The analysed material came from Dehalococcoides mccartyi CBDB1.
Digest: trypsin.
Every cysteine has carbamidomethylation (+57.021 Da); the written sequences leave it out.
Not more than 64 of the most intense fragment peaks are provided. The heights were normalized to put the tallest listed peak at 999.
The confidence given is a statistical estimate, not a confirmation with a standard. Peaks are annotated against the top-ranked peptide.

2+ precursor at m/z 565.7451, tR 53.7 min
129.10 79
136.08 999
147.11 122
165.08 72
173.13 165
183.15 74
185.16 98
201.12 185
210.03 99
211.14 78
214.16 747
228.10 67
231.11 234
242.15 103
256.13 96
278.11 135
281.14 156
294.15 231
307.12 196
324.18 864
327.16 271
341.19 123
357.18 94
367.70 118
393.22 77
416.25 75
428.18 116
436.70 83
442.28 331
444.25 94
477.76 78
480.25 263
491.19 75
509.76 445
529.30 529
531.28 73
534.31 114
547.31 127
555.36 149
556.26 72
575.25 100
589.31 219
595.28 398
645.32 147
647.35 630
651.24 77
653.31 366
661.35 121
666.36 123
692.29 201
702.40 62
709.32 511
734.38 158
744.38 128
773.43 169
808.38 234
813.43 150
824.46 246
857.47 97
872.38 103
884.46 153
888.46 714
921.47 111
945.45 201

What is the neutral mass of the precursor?
By the relation M = (m/z − 1.00728) × 2, M is 1129.476 Da.

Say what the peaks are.
y(1) at 147.11, y(2) at 294.15, y(3) at 393.22, y(4) at 480.25, y(5) at 595.28, y(6) at 709.32, y(7) at 872.38, y(7)(2+) at 436.70, b(5) at 651.24, y(1)-H2O at 129.10, y(4)-CH4SO at 416.25, y(5)-CH4SO at 531.28, y(6)-CH4SO at 645.32, y(6)-NH3 at 692.29, y(7)-CH4SO at 808.38, y(7)-NH3(2+) at 428.18, a(2) at 231.11, immonium Y at 136.08

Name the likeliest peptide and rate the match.
[Gln->pyro-Glu]-QFYNDSVM[Oxidation]K [confident, 99%]

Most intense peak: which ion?
Ion: immonium Y. m/z: 136.08. Corresponds to the immonium ion of tyrosine.

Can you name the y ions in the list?
y1, y2, y3, y4, y5, y6 and y7.